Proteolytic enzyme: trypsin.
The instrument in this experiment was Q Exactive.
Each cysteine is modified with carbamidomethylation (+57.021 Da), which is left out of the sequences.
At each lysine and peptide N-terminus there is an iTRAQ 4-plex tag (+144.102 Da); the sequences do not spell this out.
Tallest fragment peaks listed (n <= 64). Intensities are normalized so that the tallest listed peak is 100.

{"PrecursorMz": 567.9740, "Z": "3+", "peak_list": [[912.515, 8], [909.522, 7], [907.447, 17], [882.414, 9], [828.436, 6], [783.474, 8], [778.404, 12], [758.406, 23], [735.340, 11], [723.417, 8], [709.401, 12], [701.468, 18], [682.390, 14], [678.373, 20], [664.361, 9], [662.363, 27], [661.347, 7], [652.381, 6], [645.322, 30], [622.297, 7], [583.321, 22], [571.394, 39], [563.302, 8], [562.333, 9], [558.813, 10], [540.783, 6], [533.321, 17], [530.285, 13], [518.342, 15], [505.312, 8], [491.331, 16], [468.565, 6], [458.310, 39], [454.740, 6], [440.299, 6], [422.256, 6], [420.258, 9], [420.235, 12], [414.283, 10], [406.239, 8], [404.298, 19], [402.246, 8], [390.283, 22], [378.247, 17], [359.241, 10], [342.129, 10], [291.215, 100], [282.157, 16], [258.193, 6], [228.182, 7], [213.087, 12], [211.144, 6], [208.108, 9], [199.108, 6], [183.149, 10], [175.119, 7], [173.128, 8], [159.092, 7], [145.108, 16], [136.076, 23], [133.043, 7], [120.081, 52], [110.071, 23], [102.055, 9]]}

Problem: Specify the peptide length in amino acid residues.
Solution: 11 amino acid residues.

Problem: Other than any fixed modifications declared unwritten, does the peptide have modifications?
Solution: No reportable modification.

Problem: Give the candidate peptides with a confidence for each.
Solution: FQIMNEIVYEK
Conf.: secure
Competing matches: none close

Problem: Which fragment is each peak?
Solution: 291.215 is y1, 120.081 is F immonium, 136.076 is Y immonium, 583.321 is y3, 533.321 is b3, 907.447 is b6, 145.108 is cleaved tag, 682.390 is y4, 778.404 is b5, 420.235 is b2, 420.258 is y2, 664.361 is b4, 102.055 is E immonium, 402.246 is y2-18

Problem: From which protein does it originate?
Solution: U5 small nuclear ribonucleoprotein 200 kDa helicase (Snrnp200, Q6P4T2), residues 701 to 711.